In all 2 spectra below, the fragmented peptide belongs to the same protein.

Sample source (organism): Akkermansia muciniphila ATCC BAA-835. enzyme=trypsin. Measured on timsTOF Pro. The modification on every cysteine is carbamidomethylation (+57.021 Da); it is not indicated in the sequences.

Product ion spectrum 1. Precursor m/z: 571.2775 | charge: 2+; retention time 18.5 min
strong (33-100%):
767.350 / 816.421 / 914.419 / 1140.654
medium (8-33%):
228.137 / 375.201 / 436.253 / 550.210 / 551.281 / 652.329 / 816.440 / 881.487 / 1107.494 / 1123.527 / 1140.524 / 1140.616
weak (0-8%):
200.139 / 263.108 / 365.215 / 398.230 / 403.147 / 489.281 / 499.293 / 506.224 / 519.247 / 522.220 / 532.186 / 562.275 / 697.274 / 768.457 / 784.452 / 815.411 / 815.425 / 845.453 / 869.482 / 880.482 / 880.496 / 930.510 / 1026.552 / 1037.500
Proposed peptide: NIFDTDAFAK (prob. 0.99)
Ions assigned: 914.419 [y8] | 767.350 [y7] | 652.329 [y6] | 551.281 [y5] | 375.201 [b3] | 228.137 [b2] | 436.253 [y4] | 403.147 [internal DTDA] | 365.215 [y3] | 562.275 [parent-H2O++] | 200.139 [a2]

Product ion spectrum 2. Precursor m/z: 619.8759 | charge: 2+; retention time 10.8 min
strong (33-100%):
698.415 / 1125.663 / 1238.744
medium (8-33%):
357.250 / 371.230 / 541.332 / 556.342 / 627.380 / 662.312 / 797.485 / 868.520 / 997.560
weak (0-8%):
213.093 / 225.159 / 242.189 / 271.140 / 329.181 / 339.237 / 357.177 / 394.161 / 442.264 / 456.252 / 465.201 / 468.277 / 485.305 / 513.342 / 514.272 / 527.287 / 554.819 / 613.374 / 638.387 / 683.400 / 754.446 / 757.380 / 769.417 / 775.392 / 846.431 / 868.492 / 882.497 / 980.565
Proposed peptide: LKEAVAAAQPLK (prob. 0.99)
Ions assigned: 1238.744 [parent] | 698.415 [y7] | 1125.663 [y11] | 997.560 [y10] | 868.520 [y9] | 357.250 [y3] | 797.485 [y8] | 371.230 [b3] | 541.332 [b5] | 627.380 [y6] | 556.342 [y5] | 882.497 [b9] | 442.264 [b4] | 485.305 [y4] | 754.446 [b8] | 242.189 [b2] | 683.400 [b7] | 271.140 [internal AAQ] | 225.159 [b2-NH3] | 468.277 [y4-NH3] | 554.819 [y11-NH3++] | 339.237 [y3-H2O] | 329.181 [internal KEA]

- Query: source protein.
  Thioredoxin domain (Amuc_1841, B2UN47).

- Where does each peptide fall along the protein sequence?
  NIFDTDAFAK (63-72), LKEAVAAAQPLK (153-164).

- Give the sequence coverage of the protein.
  7% (22 of 314 residues).